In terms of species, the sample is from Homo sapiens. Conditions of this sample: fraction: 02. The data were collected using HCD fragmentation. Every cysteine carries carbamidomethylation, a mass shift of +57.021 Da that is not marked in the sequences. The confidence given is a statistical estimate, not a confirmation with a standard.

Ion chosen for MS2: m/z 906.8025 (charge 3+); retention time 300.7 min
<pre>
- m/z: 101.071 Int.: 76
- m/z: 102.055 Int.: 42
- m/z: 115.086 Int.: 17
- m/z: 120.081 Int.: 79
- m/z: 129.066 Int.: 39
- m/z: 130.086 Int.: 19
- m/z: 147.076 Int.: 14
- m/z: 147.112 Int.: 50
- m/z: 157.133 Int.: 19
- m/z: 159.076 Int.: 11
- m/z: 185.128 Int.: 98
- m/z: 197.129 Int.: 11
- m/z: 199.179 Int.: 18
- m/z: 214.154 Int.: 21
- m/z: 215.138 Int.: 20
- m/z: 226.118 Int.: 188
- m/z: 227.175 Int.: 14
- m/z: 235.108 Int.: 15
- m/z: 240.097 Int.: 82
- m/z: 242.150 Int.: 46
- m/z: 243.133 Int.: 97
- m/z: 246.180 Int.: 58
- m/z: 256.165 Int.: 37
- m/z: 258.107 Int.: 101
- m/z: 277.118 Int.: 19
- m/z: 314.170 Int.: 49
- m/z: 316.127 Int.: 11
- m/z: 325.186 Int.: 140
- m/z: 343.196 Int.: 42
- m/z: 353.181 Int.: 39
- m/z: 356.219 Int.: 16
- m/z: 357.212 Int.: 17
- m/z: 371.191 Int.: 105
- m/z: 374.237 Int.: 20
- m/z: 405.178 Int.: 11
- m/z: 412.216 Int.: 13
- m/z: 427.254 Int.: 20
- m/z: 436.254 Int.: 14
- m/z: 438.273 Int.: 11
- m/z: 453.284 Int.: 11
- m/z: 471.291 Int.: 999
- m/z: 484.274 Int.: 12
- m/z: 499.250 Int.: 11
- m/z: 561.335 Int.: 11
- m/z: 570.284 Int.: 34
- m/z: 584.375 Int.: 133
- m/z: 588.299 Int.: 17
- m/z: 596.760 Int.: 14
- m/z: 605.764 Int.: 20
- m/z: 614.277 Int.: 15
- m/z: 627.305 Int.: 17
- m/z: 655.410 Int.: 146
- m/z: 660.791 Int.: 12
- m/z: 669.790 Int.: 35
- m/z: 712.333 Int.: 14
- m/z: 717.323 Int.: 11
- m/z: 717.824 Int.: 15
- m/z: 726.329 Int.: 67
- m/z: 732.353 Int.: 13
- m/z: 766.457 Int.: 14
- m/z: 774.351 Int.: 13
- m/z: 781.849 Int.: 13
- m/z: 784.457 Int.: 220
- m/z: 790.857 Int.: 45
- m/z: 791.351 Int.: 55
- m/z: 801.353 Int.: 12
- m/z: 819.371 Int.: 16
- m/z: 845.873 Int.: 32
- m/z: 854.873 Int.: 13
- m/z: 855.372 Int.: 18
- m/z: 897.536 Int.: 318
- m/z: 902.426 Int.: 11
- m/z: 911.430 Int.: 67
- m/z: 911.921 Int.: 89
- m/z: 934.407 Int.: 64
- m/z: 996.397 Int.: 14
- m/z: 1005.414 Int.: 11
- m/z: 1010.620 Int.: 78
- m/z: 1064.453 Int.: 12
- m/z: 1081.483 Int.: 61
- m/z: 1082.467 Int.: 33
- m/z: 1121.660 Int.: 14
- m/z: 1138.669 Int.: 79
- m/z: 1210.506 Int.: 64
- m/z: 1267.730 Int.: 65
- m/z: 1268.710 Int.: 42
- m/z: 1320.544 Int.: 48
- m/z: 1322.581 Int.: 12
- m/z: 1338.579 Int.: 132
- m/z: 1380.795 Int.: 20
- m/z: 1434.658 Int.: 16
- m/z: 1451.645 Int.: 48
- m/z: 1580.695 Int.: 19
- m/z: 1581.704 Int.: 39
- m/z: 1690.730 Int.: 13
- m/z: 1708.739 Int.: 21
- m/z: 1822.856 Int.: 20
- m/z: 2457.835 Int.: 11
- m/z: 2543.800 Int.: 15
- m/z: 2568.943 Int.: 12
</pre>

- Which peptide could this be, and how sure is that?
  LAASSGTGSSDFEQLEQILEAIPQVK
Reliability: high

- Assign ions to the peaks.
  147.112 is y1+ | 246.180 is y2+ | 374.237 is y3+ | 471.291 is y4+ | 584.375 is y5+ | 655.410 is y6+ | 784.457 is y7+ | 897.536 is y8+ | 1010.620 is y9+ | 1138.669 is y10+ | 1267.730 is y11+ | 1380.795 is y12+ | 185.128 is b2+ | 256.165 is b3+ | 343.196 is b4+ | 588.299 is b7+ | 732.353 is b9+ | 819.371 is b10+ | 934.407 is b11+ | 1081.483 is b12+ | 1210.506 is b13+ | 1338.579 is b14+ | 1451.645 is b15+ | 1580.695 is b16+ | 1708.739 is b17+ | 130.086 is y1-NH3+ | 357.212 is y3-NH3+ | 1121.660 is y10-NH3+ | 561.335 is y10-NH3++ | 325.186 is b4-H2O+ | 412.216 is b5-H2O+ | 570.284 is b7-H2O+ | 627.305 is b8-H2O+ | 1320.544 is b14-H2O+ | 1690.730 is b17-H2O+ | 157.133 is a2+ | 159.076 is int(AS) | 199.179 is int(IL-CO) | 214.154 is int(QL-CO) | 215.138 is int(LE-CO) | 226.118 is int(PQ) | 227.175 is int(IL) | 240.097 is int(EQ-H2O) | 242.150 is int(QL) | 243.133 is int(LE) | 258.107 is int(EQ) | 277.118 is int(FE) | 314.170 is int(LEA) | 353.181 is int(EQL-H2O) | 356.219 is int(ILE) | 371.191 is int(EQL) | 405.178 is int(FEQ) | 427.254 is int(ILEA) | 438.273 is int(IPQV) | 484.274 is int(LEQI) | 499.250 is int(QLEQ) | 101.071 is immonium Q | 102.055 is immonium E | 120.081 is immonium F

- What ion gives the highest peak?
  The peak at m/z 471.291 is assigned to y4+, which represents the last 4 residues (PQVK), charge 1+.